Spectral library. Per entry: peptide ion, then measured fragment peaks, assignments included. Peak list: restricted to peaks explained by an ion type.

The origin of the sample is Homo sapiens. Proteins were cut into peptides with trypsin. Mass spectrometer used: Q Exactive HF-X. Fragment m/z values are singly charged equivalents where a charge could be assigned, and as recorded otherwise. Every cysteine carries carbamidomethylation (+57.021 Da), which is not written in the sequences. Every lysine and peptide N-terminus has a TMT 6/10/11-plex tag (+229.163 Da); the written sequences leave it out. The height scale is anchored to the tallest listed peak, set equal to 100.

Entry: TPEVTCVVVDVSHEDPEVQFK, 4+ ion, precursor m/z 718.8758
101.0708|10.0% "imm. Q",102.0548|7.0% "imm. E",110.0712|37.2% "imm. H",120.0807|34.2% "imm. F",133.0429|17.5% "imm. C(cam)"
230.1700|100.0% "whole tag",303.2229|5.3% "a1",314.1708|5.2% "int VVD",331.2176|24.3% "b1",354.1403|6.9% "int SHE"
376.2755|95.0% "y1",382.1356|12.0% "int HED",469.1675|15.1% "int SHED",523.3440|69.3% "y2",557.3136|39.4% "b3"
633.3932|16.7% "y3-18",634.3763|13.1% "y3-17",651.4019|32.1% "y3",656.3810|28.0% "b4",739.4194|24.1% "b5-18"
750.4711|9.1% "y4",757.4297|21.9% "b5",899.4492|5.4% "b6-18",917.4594|20.0% "b6",976.5682|18.9% "y6"
1016.5277|17.0% "b7",1115.5978|9.1% "b8",1329.6908|7.3% "b10",1781.8925|5.9% "b14",1896.9209|27.3% "b15"
Chance of being right: 99%

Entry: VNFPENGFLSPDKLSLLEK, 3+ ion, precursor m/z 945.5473
120.0807|10.4% "imm. F",230.1699|86.8% "whole tag",301.2430|18.9% "a1",329.2379|26.0% "b1",374.1711|2.9% "int FPE"
376.2755|28.6% "y1",443.2814|24.3% "b2",505.3184|6.8% "y2",562.3553|18.7% "a3",590.3502|21.7% "b3"
618.4062|3.8% "y3",731.4879|3.4% "y4",816.4447|3.9% "b5",818.5173|8.9% "y5",931.6022|4.4% "y6"
987.5106|6.1% "b7",1134.5782|6.0% "b8",1247.6595|5.8% "b9",1288.8610|35.9% "y7",1334.6927|5.2% "b10"
1500.9406|26.8% "y9",1546.7758|5.0% "b12",1587.9753|2.6% "y10",1701.0555|3.0% "y11",1904.0240|2.8% "b13"
1905.1475|4.4% "y13",2017.1176|4.3% "b14",2227.2700|2.8% "y16-18",2245.2859|18.3% "y16",2392.3523|4.1% "y17"
2506.3955|4.8% "y18",2834.6277|100.0% "parent"
Chance of being right: 99%